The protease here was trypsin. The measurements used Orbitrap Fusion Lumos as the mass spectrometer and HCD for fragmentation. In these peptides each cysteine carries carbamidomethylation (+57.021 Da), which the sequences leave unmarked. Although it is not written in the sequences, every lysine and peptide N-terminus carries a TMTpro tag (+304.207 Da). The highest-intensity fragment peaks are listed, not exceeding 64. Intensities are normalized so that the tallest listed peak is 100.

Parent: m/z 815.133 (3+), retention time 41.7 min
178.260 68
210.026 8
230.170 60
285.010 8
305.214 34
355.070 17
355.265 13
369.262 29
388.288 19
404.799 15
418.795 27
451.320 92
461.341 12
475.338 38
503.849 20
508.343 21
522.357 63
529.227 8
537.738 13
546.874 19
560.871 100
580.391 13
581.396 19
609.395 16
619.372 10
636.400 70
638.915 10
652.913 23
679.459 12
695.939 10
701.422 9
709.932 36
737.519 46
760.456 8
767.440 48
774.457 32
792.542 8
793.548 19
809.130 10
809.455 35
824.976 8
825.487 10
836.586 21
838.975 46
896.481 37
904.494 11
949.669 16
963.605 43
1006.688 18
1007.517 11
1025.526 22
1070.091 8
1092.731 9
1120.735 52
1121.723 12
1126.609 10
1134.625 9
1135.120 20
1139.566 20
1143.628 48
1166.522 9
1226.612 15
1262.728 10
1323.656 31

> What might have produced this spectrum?
KVLGNPSNEEMNAK 99%

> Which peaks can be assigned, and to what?
305.214 whole tag
369.262 b(1)++
418.795 b(2)++
451.320 y(1)
475.338 b(3)++
503.849 b(4)++
522.357 y(2)
560.871 b(5)++
609.395 b(6)++
619.372 y(3)-NH3
636.400 y(3)
652.913 b(7)++
701.422 b(8)-NH3++
709.932 b(8)++
737.519 b(1)
767.440 y(4)
774.457 b(9)++
809.130 precursor-H2O+++
809.455 precursor-NH3+++
836.586 b(2)
838.975 b(10)++
896.481 y(5)
904.494 b(11)++
949.669 b(3)
1006.688 b(4)
1007.517 y(6)-H2O
1025.526 y(6)
1120.735 b(5)
1139.566 y(7)
1226.612 y(8)
1323.656 y(9)

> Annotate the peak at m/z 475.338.
m/z 475.338: b(3)++, the first 3 residues (KVL), charge 2+.